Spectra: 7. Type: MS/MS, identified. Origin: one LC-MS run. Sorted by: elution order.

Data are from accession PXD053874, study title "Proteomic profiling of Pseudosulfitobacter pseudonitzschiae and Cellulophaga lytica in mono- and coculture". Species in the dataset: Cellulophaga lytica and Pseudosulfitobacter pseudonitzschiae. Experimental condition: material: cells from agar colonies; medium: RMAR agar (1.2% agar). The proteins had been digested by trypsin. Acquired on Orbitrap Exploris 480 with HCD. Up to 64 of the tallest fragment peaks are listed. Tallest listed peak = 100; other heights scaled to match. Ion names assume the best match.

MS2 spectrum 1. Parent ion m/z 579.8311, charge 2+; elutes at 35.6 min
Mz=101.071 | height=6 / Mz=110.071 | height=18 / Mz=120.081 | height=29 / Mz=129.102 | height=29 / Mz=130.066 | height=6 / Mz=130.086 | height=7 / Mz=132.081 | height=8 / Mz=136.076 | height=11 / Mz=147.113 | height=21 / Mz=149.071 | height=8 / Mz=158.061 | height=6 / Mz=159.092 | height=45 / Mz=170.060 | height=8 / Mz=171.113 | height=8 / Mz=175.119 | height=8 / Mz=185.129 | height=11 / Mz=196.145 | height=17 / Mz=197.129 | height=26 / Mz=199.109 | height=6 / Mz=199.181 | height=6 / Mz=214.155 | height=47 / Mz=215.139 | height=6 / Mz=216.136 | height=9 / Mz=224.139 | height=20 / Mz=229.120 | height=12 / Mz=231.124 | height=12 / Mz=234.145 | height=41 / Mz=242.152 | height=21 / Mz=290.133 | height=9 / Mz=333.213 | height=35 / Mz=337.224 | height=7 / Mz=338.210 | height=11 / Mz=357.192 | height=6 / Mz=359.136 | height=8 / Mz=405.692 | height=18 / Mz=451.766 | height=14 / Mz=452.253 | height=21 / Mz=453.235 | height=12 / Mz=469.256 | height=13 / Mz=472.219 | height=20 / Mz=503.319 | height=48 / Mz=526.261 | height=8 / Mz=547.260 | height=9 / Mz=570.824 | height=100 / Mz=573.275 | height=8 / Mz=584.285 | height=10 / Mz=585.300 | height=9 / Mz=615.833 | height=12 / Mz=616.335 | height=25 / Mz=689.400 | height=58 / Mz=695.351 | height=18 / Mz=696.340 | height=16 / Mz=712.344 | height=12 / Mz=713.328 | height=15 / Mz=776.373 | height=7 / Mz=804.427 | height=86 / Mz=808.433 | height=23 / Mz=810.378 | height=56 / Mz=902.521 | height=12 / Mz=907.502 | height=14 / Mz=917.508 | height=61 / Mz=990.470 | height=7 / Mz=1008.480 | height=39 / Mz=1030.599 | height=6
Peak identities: 147.113 y1 +K | 234.145 y2 +S | 333.213 y3 +V | 503.319 y5 +GI | 689.400 y6 +W | 804.427 y7 +D | 917.508 y8 +I | 1030.599 y9 +L | 242.152 b2 +QL | 129.102 y1-H2O | 130.086 y1-NH3 | 216.136 y2-H2O | 224.139 b2-H2O | 337.224 b3-H2O | 338.210 b3-NH3 | 452.253 b4-H2O | 453.235 b4-NH3 | 695.351 b6-H2O | 696.340 b6-NH3 | 808.433 b7-H2O | 907.502 b8-H2O | 101.071 a1 | 214.155 a2 | 570.824 parent-H2O++ | 171.113 GI internal | 229.120 ID internal | 357.192 WGI internal | 359.136 DWG internal | 472.219 IDWG internal | 159.092 Imm-W
What it could be:
1) QLIDWGIVSK (almost certain)
Backbone bonds with an ion: 8 of 9
Probable second peptide in the scan: WMFKHPTPEDFFR (3+), giving 175.119 y1 | 469.256 y3 | 584.285 y4 | 713.328 y5 | 810.378 y6 | 1008.480 y8

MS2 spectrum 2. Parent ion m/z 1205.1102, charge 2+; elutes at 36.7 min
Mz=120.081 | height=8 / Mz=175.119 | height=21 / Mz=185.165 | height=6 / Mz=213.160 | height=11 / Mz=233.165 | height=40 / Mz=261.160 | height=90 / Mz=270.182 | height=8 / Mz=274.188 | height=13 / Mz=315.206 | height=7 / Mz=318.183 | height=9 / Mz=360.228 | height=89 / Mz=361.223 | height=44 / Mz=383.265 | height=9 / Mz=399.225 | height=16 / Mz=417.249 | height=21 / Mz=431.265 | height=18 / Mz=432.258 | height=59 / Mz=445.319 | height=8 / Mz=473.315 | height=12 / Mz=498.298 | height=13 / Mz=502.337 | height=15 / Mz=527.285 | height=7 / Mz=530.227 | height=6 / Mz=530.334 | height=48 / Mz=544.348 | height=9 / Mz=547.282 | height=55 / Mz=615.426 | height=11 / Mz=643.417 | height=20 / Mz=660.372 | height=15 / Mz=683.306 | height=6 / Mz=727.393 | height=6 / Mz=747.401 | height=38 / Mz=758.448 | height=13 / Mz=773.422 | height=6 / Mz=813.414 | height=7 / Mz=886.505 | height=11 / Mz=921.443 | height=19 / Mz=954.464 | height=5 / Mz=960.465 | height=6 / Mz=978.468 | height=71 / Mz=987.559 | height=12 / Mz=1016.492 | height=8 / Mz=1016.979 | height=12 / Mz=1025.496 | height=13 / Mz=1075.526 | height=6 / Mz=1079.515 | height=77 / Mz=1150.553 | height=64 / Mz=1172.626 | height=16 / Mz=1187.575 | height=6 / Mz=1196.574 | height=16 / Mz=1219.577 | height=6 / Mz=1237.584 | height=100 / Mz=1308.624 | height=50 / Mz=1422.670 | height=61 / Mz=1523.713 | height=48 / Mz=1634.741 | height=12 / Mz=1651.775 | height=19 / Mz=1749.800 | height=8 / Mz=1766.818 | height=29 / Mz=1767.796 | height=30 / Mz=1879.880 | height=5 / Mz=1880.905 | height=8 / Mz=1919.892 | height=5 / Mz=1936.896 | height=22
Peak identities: 175.119 y1 +R | 274.188 y2 +V | 361.223 y3 +S | 432.258 y4 +A | 547.282 y5 +D | 660.372 y6 +I | 747.401 y7 +S | 921.443 y8 +C[+71.0371] | 978.468 y9 +G | 1079.515 y10 +T | 1150.553 y11 +A | 1237.584 y12 +S | 1308.624 y13 +A | 1422.670 y14 +N | 1523.713 y15 +T | 1651.775 y16 +Q | 1766.818 y17 +D | 1879.880 y18 +L | 1936.896 y19 +G | 1025.496 y20++ +L | 261.160 b2 +FI | 360.228 b3 +V | 473.315 b4 +L | 530.334 b5 +G | 643.417 b6 +L | 758.448 b7 +D | 886.505 b8 +Q | 987.559 b9 +T | 1172.626 b11 +NA | 960.465 y9-H2O | 1219.577 y12-H2O | 1634.741 y16-NH3 | 1919.892 y19-NH3 | 1016.492 y20-H2O++ | 1016.979 y20-NH3++ | 233.165 a2 | 445.319 a4 | 502.337 a5 | 615.426 a6 | 185.165 IV-CO internal | 213.160 IV internal | 270.182 VLG internal | 383.265 IVLG internal | 399.225 LGLD internal | 120.081 Imm-F
What it could be:
1) FIVLGLDQTNASATGC[+71.0371]SIDASVR (highly likely)

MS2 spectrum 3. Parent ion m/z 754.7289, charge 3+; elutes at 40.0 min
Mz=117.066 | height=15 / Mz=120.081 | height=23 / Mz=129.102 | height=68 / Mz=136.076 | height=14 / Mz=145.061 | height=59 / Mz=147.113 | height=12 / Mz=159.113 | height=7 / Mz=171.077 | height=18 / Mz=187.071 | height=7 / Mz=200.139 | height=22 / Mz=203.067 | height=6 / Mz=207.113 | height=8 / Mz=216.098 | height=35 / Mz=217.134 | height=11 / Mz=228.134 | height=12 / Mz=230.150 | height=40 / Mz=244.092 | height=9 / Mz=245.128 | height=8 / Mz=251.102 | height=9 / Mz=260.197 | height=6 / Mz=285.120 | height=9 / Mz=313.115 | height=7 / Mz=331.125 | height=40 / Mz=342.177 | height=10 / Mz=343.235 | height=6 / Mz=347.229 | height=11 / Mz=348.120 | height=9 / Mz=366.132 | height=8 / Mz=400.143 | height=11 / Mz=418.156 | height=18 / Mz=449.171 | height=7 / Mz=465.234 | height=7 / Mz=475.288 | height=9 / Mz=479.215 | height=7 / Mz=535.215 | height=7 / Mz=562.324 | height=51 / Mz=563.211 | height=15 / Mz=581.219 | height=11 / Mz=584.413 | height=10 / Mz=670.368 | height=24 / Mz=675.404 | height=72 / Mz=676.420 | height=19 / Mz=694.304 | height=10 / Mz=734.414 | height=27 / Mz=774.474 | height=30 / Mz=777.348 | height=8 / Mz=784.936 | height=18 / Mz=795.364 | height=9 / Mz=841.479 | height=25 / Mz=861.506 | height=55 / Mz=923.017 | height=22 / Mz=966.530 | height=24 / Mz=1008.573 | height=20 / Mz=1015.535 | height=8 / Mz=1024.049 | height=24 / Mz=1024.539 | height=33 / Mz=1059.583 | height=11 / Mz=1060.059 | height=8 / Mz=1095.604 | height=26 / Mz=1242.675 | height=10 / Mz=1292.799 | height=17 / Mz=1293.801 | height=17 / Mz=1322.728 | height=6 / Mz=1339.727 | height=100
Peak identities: 147.113 y1 +K | 260.197 y2 +I | 347.229 y3 +S | 475.288 y4 +Q | 562.324 y5 +S | 675.404 y6 +L | 774.474 y7 +V | 861.506 y8 +S | 1008.573 y9 +F | 1095.604 y10 +S | 1242.675 y11 +F | 1339.727 y12 +P | 670.368 y12++ | 734.414 y13++ +K | 784.936 y14++ +T | 841.479 y15++ +L | 923.017 y16++ +Y | 966.530 y17++ +S | 1024.049 y18++ +D | 145.061 b2 +SG | 216.098 b3 +A | 331.125 b4 +D | 418.156 b5 +S | 581.219 b6 +Y | 694.304 b7 +L | 129.102 y1-H2O | 1015.535 y18-NH3++ | 313.115 b4-H2O | 400.143 b5-H2O | 563.211 b6-H2O | 777.348 b8-H2O | 117.066 a2 | 187.071 AD internal | 203.067 DS internal | 217.134 PF-CO internal | 230.150 TK internal | 244.092 GAD internal | 245.128 PF internal | 251.102 SY internal | 343.235 LTK internal | 348.120 DSY-H2O internal | 366.132 DSY internal | 465.234 SYLT internal | 479.215 DSYL internal | 120.081 Imm-F | 136.076 Imm-Y
What it could be:
1) SGADSYLTKPFSFSVLSQSIK (almost certain)
Backbone bonds with an ion: 19 of 20

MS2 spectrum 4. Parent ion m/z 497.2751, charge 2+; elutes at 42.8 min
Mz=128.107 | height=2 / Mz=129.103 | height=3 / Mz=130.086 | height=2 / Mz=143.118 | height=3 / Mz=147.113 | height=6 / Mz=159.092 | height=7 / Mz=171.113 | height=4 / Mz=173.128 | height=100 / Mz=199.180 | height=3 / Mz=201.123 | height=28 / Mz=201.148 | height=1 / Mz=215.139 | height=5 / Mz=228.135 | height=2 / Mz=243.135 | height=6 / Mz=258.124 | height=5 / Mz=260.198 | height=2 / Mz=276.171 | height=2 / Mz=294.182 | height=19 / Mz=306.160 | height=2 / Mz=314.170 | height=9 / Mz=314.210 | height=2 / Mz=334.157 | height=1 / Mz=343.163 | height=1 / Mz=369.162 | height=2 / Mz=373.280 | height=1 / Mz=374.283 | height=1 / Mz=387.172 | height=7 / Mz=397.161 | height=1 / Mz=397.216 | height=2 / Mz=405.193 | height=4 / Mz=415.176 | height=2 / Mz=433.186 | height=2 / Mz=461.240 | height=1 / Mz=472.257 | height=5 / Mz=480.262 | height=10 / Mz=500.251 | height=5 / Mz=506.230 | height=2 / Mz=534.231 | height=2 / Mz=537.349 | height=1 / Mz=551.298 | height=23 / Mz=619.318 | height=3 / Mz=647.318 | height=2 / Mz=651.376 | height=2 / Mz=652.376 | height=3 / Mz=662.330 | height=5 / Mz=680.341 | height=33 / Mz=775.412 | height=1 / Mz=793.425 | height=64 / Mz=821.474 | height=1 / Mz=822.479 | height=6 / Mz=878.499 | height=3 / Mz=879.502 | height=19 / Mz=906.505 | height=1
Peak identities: 147.113 y1 +K | 294.182 y2 +F | 480.262 y3 +W | 551.298 y4 +A | 680.341 y5 +E | 793.425 y6 +L | 397.216 y6++ | 906.505 y7 +L | 201.123 b2 +SL | 314.210 b3 +L | 129.103 y1-H2O | 130.086 y1-NH3 | 276.171 y2-H2O | 662.330 y5-H2O | 775.412 y6-H2O | 173.128 a2 | 215.139 LE-CO internal | 243.135 LE internal | 258.124 AW internal | 306.160 WF-CO internal | 314.170 LEA internal | 334.157 WF internal | 405.193 AWF internal | 500.251 LEAW internal | 534.231 EAWF internal | 159.092 Imm-W
What it could be:
1) SLLEAWFK (almost certain)
Backbone bonds with an ion: 7 of 7

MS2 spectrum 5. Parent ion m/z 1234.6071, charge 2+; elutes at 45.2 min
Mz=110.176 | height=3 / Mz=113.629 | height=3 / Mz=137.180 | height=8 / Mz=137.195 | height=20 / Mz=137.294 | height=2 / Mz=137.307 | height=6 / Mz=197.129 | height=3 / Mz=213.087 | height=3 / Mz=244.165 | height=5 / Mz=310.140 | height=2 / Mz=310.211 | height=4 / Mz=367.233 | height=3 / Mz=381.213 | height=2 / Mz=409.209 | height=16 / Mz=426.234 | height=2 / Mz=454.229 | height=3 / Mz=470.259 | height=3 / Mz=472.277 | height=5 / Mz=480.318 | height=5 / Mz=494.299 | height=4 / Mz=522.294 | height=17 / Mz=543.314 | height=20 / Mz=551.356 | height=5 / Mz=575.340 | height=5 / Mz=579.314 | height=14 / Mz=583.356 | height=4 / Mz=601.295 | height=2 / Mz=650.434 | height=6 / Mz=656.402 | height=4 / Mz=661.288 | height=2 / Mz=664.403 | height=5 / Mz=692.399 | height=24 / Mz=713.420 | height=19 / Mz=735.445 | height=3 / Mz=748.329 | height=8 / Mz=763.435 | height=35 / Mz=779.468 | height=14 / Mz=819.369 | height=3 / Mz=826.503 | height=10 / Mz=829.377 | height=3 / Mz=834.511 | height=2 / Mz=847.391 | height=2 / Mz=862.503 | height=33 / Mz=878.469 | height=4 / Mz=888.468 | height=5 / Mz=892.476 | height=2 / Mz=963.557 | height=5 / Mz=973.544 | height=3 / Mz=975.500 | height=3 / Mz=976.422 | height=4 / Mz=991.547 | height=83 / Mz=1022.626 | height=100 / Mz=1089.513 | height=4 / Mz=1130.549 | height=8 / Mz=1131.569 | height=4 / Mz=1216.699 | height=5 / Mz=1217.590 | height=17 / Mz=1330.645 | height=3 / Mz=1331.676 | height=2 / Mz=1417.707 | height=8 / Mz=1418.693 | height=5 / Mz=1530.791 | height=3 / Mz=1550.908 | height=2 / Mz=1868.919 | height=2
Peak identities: 748.329 y6 | 819.369 y7 +A | 1130.549 y10 +PTL | 1217.590 y11 +S | 1330.645 y12 +I | 1417.707 y13 +S | 1530.791 y14 +I | 454.229 b4 | 601.295 b5 +F | 1418.693 b13-NH3 | 426.234 a4
What it could be:
1) ENPLFSSYISISPTLAPEMESR (highly likely)
Backbone bonds with an ion: 9 of 21

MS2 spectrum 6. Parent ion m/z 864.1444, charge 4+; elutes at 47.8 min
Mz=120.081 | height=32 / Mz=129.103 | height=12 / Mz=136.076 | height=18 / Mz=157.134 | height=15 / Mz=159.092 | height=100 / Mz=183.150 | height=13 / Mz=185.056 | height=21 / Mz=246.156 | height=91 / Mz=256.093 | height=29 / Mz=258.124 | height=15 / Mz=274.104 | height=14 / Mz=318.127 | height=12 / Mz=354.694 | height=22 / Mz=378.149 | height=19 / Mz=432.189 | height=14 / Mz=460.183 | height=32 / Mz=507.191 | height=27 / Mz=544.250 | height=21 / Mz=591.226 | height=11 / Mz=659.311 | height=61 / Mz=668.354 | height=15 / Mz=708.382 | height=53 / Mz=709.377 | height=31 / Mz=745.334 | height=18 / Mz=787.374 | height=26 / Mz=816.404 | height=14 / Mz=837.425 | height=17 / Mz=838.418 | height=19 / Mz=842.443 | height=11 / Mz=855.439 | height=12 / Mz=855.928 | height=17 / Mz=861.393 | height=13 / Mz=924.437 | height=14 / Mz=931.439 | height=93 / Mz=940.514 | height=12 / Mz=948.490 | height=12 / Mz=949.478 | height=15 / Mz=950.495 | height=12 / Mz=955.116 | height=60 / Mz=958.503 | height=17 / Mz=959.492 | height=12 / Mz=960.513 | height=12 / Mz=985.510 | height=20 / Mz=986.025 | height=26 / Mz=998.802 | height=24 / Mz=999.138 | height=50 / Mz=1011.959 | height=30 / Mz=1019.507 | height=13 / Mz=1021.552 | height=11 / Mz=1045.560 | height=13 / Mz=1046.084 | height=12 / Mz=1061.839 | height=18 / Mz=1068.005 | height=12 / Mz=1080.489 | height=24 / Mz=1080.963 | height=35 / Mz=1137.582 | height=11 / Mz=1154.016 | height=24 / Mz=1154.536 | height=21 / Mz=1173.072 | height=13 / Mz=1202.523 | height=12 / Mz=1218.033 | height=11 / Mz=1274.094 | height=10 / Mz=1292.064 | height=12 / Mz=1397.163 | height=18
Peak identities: 246.156 y2 +AR | 659.311 y6 | 787.374 y7 +Q | 924.437 y8 +H | 544.250 y9++ +Y | 1202.523 y10 +D | 745.334 y12++ +C[+71.0371]I | 1011.959 y17++ | 1080.489 y18++ +H | 1154.016 y19++ +F | 1218.033 y20++ +Q | 861.393 y21+++ +F | 931.439 y23+++ +PI | 955.116 y24+++ +A | 998.802 y25+++ +M | 274.104 b3 +DSA | 460.183 b4 +W | 591.226 b5 +M | 185.056 b2-H2O | 256.093 b3-H2O | 432.189 a4 | 258.124 AW internal | 318.127 WM internal | 120.081 Imm-F | 136.076 Imm-Y | 159.092 Imm-W | 999.138 y25+++ isotope
What it could be:
1) DSAWMAPIFQFHGFTIDC[+71.0371]IDYHQPNSDAR (highly likely)

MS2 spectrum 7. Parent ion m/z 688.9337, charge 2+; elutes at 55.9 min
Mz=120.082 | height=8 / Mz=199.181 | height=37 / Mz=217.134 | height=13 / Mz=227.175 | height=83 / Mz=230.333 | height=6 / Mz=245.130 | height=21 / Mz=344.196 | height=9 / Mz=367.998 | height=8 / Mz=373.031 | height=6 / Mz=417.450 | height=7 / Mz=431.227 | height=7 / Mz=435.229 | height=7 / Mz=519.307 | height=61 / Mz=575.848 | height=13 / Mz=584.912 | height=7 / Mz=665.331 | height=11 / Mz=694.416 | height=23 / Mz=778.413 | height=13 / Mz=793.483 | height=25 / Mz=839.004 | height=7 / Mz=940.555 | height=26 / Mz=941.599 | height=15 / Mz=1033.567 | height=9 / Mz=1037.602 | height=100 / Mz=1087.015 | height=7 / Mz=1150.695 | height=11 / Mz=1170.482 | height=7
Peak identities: 694.416 y6 | 793.483 y7 +V | 940.555 y8 +F | 1037.602 y9 +P | 519.307 y9++ | 1150.695 y10 +L | 575.848 y10++ | 227.175 b2 +IL | 199.181 a2 | 217.134 PF-CO internal | 245.130 PF internal | 344.196 PFV internal | 431.227 PFVS internal | 665.331 PFVSSF internal | 120.082 Imm-F
What it could be:
1) ILLPFVSSFLIK (highly likely)
Backbone bonds with an ion: 5 of 11